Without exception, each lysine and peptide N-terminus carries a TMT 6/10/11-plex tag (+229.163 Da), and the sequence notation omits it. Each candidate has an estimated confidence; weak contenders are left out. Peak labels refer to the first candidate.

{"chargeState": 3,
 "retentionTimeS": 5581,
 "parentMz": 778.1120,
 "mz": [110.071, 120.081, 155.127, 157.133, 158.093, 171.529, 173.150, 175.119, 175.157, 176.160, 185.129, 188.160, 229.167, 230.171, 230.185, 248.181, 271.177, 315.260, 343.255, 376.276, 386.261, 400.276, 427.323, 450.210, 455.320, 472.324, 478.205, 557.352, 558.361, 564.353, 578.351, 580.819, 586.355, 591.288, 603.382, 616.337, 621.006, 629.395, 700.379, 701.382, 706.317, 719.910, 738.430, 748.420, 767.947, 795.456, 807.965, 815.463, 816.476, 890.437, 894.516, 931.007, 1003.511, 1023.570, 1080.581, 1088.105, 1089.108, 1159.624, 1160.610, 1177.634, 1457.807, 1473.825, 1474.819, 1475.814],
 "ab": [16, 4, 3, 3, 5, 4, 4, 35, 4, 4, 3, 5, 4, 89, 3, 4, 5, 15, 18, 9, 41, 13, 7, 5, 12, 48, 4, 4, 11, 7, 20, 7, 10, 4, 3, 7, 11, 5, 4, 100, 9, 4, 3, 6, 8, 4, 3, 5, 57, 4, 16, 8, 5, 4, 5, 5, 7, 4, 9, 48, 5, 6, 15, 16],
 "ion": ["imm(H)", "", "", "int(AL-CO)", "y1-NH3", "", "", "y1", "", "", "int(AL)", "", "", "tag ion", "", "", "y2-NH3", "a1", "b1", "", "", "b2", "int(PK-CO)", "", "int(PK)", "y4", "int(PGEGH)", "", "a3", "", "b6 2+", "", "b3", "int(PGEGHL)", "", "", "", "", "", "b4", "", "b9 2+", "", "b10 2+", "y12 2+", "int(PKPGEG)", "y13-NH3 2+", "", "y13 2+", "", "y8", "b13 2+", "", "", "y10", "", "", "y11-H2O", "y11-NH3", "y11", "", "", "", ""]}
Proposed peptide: LGWDPKPGEGHLDALLR
Probability: 99%
Other contenders: none in contention
Molecular formula: C101[13C]8H172N26[15N]2O28 | Calculated monoisotopic mass: 2331.3105 Da | Mass error: +1.6 ppm | Explained intensity: 73% | Cleavages seen: 11 of 16 | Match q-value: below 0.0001 | Observed mass: 2331.314 Da

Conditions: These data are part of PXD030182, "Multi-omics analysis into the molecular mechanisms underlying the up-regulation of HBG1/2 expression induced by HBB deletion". This sample is of Homo sapiens origin. The study asks how homozygous knockout of HBB in the human erythroid progenitor cell line HUDEP2 leads to up-regulation of HBG1/2 (fetal globin). Wild-type and HBB-knockout cells (three biological replicates each) were compared by ATAC-seq, RNA-seq, TMT-labelled proteomics and TiO2-enriched phosphoproteomics. The sample: strain: HUDEP2; material: cells; mixed conditions: wild type and HBB knockout. Protease used: trypsin. Fragmentation by HCD; spectra measured on LTQ Orbitrap.